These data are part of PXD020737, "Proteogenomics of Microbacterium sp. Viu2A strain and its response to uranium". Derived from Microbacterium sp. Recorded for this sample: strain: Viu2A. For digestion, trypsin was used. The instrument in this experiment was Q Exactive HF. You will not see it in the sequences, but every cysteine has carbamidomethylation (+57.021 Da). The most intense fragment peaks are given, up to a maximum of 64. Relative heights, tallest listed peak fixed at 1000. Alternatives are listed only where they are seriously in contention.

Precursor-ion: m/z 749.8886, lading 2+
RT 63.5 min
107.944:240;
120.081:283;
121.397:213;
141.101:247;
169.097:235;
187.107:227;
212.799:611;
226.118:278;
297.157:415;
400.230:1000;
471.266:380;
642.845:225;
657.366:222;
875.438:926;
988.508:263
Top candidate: DVPAGALAM[Oxidation]SVAPQR
How sure: 90%
Mods: oxidation on M9
Elemental formula: C63H107N19O21S
Precursor mass error: +1.1 ppm
Backbone bonds with an ion: 5 of 14
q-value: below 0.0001
Source protein: Bifunctional protein GlmU (glmU, A0AAD3ZY69)
Neutral mass: 1497.763 Da
Order not fixed by the main ion series: D1-V2, P3-L7, A8-M9, S10-V11, P13-R15
Fragment assignments: 400.23 y3; 471.27 y4; 657.37 y6; 875.44 y8; 642.85 y13++; 187.11 a2; 141.10 internal-PA-CO; 169.10 internal-PA; 226.12 internal-PQ; 297.16 internal-APQ